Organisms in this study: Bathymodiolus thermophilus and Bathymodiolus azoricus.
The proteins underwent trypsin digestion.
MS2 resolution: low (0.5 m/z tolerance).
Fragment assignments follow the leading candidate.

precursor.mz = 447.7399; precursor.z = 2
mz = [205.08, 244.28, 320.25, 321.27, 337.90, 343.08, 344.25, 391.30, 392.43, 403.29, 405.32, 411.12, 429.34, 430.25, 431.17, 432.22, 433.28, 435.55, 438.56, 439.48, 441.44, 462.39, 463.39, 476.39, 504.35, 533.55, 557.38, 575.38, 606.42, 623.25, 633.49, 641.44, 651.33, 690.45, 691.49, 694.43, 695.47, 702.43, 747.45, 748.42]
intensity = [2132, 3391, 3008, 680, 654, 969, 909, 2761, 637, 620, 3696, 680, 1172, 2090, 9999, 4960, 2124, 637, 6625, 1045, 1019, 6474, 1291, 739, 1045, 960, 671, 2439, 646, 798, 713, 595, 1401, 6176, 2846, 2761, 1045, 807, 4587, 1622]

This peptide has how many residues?
It has 8 residues.

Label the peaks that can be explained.
ion	m/z
y2 +PK	244.28
y3 +F	391.30
y4 +A	462.39
y5 +I	575.38
y6 +D	690.45
y7 +G	747.45
b2 +FG	205.08
b3 +D	320.25
b4 +I	433.28
b5 +A	504.35
b6 +F	651.33
y5-H2O	557.38
b6-H2O	633.49
a5	476.39
p-H2O^2	438.56
y3 13C	392.43
y4 13C	463.39
y6 13C	691.49

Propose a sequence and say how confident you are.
{"FGDIAFPK": "99%"}